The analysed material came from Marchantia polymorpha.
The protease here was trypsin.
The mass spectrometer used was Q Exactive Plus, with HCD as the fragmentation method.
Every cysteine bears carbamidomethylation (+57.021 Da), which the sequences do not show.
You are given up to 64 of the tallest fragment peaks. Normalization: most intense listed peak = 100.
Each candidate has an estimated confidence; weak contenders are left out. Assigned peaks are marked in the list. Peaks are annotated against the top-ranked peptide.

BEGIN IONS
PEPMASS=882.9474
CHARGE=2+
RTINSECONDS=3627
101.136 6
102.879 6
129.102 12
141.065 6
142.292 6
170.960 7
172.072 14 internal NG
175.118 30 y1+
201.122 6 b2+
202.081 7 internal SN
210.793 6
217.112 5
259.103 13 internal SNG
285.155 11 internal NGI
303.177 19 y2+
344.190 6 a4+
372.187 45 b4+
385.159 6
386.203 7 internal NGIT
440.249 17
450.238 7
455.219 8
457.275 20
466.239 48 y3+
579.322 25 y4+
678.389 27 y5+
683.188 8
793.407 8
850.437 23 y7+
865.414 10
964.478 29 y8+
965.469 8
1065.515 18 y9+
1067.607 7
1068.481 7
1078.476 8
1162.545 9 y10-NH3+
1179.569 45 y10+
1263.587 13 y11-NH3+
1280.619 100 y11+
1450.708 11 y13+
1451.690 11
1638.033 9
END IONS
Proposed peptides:
- LSNGITNTNGDVIYQR: 99%
Modified residues: none
Elemental formula: C74H121N23O27
Bond coverage: 13 of 15
Stretches of unproven order: L1-S2, G10-D11